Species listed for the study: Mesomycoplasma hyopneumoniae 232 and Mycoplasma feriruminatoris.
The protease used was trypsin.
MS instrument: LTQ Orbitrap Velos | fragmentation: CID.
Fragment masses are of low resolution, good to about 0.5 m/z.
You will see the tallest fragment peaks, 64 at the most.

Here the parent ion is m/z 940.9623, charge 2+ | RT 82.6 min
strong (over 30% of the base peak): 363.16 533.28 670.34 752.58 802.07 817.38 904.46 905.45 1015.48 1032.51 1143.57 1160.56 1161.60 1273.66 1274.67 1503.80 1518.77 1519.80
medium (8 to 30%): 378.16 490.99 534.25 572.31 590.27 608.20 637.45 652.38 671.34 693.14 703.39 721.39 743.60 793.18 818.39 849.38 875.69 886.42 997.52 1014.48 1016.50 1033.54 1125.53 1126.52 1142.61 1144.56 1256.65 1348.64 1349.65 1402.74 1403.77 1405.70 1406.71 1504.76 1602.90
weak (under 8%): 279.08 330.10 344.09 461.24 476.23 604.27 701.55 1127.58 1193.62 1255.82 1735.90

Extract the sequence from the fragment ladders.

Precursor: m/z 940.9623; charge: 2+; neutral mass: 1879.910 Da.

y series, reading in from the C-terminus, initial value water plus a proton (19.018):
y? 363.16: +344.14 = a gap, left open
y? 476.23: +113.07 = L/I
y? 533.28: +57.05 = G
y? 670.34: +137.06 = H
y? 817.38: +147.04 = F
y? 904.46: +87.08 = S
y? 1032.51: +128.05 = K/Q
y? 1160.56: +128.05 = K/Q
y? 1273.66: +113.10 = L/I
y? 1402.74: +129.08 = E
y? 1503.80: +101.06 = T
y? 1602.90: +99.10 = V
Remaining mass between the last y ion and MH+: 278.02 = a gap that could be D + Y, or F + M, or M + M(+15.99)

Here is the b series, read from the N-terminus and starting from a proton (1.007):
b2 279.08: +278.07 = a gap that could be D + Y, or F + M, or M + M(+15.99)
b3 378.16: +99.08 = V
b5 608.20: +230.04 = a gap that could be D + D, or E + T, or M + V
b6 721.39: +113.19 = L/I
b7 849.38: +127.99 = K/Q
b? 1348.64: +499.26 = a gap, left open
b? 1405.70: +57.06 = G
b? 1518.77: +113.07 = L/I
Going from the last b ion to the whole peptide (MH+ minus water): 344.14 = a gap, left open

What the steps support is [278.07 Da]VTEL(K/Q)(K/Q)SFHGL[344.14 Da]; they leave the rest open. L is written for L/I.

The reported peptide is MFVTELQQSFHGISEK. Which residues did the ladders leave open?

278.07 = MF (calculated 278.109)
344.14 = SEK (calculated 344.170)
Its calculated mass is 1879.914 Da, and the precursor gives 1879.910.

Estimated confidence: near certain, 99%
Annotated peaks: 904.46 is y8 | 1273.66 is y11 | 1160.56 is y10 | 1143.57 is y10-NH3 | 1015.48 is y9-NH3 | 1032.51 is y9 | 670.34 is y6 | 752.58 is y13++ | 533.28 is y5 | 1518.77 is b13 | 802.07 is y14++ | 817.38 is y7 | 1519.80 is b13 iso1 | 905.45 is y8 iso1 | 1274.67 is y11 iso1 | 1503.80 is y13 | 1161.60 is y10 iso1 | 363.16 is y3 | 1144.56 is y10-NH3 iso1 | 1348.64 is b11 | 1402.74 is y12 | 1014.48 is y9-H2O | 1504.76 is y13 iso1 | 1142.61 is y10-H2O | 1016.50 is y9-NH3 iso1 | 590.27 is b5-H2O | 1033.54 is y9 iso1 | 1349.65 is b11 iso1 | 1403.77 is y12 iso1 | 703.39 is b6-H2O | 671.34 is y6 iso1 | 886.42 is y8-H2O | 875.69 is y15++ | 849.38 is b7 | 721.39 is b6 | 608.20 is b5 | 637.45 is y11++ | 378.16 is b3 | 1256.65 is y11-NH3 | 1406.71 is b12 iso1 | 818.39 is y7 iso1 | 1405.70 is b12 | 1602.90 is y14 | 534.25 is y5 iso1 | 743.60 is y13-H2O++ | 652.38 is y6-H2O | 476.23 is y4 | 1255.82 is y11-H2O | 461.24 is b4-H2O | 279.08 is b2 | 1193.62 is b10-H2O